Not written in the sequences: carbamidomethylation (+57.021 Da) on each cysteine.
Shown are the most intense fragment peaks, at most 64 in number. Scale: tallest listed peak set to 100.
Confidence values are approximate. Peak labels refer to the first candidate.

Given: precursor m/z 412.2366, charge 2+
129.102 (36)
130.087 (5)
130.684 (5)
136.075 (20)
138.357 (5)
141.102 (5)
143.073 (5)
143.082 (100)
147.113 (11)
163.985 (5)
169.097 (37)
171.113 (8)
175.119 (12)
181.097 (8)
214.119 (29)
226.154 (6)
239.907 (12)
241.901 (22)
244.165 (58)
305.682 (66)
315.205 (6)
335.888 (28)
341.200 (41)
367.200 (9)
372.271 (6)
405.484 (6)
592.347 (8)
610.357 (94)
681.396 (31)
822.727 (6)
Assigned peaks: 129.102 [y1-H2O], 130.087 [y1-NH3], 141.102 [AP-CO internal], 143.082 [b2], 147.113 [y1], 169.097 [AP internal], 214.119 [b3], 226.154 [y2-H2O], 244.165 [y2], 305.682 [y6++], 315.205 [y3], 341.200 [y7++], 367.200 [APTP internal], 592.347 [y6-H2O], 610.357 [y6], 681.396 [y7]
Putative peptide: AAAPTPAPK
Assignment confidence: 0.99
Next best: none close
Mods: none
Chemical formula: C37H62N10O11
Calculated mass: 822.4600 Da
Mass error: -1.6 ppm
Protein: Dihydrolipoyllysine-residue succinyltransferase component of 2-oxoglutarate dehydrogenase complex, mitochondrial (odhB, Q869Y7)
Position in protein: 169-177
Organism: Dictyostelium discoideum

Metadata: Source organism: Dictyostelium discoideum. Recorded for this sample: strain: AX3; genotype: wild type; treatment: immunoprecipitation with anti-O-Ser-fucose antibody; extract: anti-FOS immunoprecipitate. Protease: trypsin. Spectra were recorded on Q Exactive Plus using HCD fragmentation.